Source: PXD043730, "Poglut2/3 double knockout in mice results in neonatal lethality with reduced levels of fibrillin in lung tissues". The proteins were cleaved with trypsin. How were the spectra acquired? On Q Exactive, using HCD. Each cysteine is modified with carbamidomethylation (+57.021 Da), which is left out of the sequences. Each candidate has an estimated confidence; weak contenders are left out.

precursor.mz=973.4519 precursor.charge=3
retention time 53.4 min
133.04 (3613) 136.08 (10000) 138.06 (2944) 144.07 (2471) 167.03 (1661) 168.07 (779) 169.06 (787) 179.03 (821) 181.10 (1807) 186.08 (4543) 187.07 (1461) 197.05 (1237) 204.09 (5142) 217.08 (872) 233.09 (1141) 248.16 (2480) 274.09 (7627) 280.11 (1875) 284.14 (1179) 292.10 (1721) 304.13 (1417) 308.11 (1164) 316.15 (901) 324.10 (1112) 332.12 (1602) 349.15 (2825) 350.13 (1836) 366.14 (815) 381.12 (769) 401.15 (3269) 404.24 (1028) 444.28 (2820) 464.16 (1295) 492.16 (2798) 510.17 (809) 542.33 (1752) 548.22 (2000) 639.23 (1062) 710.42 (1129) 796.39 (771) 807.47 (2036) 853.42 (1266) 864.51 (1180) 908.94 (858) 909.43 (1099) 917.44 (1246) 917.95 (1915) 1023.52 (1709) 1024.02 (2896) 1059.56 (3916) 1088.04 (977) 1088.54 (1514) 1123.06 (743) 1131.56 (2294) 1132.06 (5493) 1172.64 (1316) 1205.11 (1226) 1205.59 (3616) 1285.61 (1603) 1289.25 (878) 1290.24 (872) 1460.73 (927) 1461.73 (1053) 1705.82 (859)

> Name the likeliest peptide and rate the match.
  EGYCFSEVLQNMCQIGSSNRNPVTK | 0.99

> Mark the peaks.
imm C(cam) at 133.04, imm Y at 136.08, b(2)-H2O at 169.06, b(2) at 187.07, y(2) at 248.16, int(SEV) at 316.15, b(3)-H2O at 332.12, b(3) at 350.13, int(GYC) at 381.12, y(4) at 444.28, b(4)-H2O at 492.16, b(4) at 510.17, b(5)-H2O at 639.23, y(14)^2 at 796.39, y(15)^2 at 853.42, y(16)-NH3^2 at 908.94, y(16)-NH3^2+i at 909.43, y(16)^2 at 917.44, y(16)^2+i at 917.95, y(18)^2 at 1023.52, y(18)^2+i at 1024.02, y(10) at 1059.56, y(19)^2 at 1088.04, y(19)^2+i at 1088.54, y(20)-NH3^2 at 1123.06, y(20)^2 at 1131.56, y(20)^2+i at 1132.06, y(11) at 1172.64, y(21)^2 at 1205.11, y(13) at 1460.73, y(13)+i at 1461.73, y(15) at 1705.82

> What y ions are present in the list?
y2, y4, y10, y11, y13, y14, y15, y16, y18, y19, y20 and y21.

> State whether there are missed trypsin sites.
1: after R20.

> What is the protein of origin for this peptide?
Fibrillin-1 (Fbn1, Q61554), residues 2338 to 2362.